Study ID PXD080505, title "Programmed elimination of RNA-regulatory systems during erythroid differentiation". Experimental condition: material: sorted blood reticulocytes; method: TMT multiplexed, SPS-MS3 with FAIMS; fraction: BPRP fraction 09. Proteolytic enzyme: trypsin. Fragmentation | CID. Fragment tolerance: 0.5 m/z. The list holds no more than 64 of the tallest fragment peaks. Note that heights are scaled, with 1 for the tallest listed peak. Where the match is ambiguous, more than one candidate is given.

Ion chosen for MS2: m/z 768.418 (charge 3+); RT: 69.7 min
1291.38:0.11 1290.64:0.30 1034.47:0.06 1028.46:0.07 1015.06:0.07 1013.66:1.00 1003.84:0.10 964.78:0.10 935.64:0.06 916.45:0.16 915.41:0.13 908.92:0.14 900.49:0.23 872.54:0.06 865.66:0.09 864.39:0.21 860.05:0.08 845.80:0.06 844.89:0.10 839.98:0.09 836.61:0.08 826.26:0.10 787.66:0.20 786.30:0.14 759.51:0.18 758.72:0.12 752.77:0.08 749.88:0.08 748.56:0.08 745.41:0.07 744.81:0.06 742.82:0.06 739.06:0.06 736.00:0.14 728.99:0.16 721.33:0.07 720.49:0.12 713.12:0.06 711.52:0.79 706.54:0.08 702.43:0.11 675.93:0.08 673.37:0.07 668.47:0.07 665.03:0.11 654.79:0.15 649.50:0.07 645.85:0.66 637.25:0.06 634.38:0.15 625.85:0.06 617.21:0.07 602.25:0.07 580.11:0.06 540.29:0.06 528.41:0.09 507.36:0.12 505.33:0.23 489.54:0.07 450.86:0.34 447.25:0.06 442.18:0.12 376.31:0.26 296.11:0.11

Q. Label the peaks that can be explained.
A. 1013.66 b7, 711.52 b11-H2O^2, 645.85 y9^2, 450.86 b6^2, 1290.64 y9, 376.31 y1, 900.49 b6, 505.33 y2, 864.39 y5, 634.38 y3, 654.79 b10-H2O^2, 720.49 b11^2, 507.36 b7^2, 702.43 y10^2, 964.78 b15^2, 749.88 y11-H2O^2, 673.37 b4, 745.41 y4-H2O, 872.54 a6

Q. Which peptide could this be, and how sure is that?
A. (tmt)-SEVQNLLPDTITEEEK(tmt)
Estimated probability: 0.99
Also possible: none

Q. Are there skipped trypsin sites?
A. Zero missed sites.